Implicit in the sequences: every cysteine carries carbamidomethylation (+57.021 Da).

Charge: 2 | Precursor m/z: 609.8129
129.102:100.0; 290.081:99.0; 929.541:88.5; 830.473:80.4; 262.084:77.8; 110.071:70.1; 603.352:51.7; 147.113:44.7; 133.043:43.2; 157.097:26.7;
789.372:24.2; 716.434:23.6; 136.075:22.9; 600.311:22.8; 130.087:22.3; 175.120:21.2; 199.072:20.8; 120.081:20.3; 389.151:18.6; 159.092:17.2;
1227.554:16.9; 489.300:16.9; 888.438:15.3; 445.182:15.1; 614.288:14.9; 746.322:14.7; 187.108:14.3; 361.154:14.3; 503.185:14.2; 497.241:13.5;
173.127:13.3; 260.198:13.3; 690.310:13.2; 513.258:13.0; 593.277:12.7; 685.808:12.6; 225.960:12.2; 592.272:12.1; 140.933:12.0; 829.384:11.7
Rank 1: CEVNINGATLK (confidence 99%)
Modified residues: only the fixed ones; Formula: C50H87N15O18S; Calculated monoisotopic mass: 1217.6074 Da; Bond coverage: 7 of 10; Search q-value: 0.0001; Measured neutral mass: 1217.611 Da; Order taken from the database: C1-E2, G7-T9
Peaks accounted for:
147.113: y1 +K
260.198: y2 +L
489.300: y5 +GAT
603.352: y6 +N
716.434: y7 +I
830.473: y8 +N
929.541: y9 +V
290.081: b2 +CE
389.151: b3 +V
503.185: b4 +N
129.102: y1-H2O
130.087: y1-NH3
133.043: a1
262.084: a2
361.154: a3

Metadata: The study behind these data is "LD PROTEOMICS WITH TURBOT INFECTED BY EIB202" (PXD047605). Origin (species): Scophthalmus maximus. Enzyme used for proteolysis: trypsin. The mass spectrometer used was Q Exactive HF, with HCD as the fragmentation method.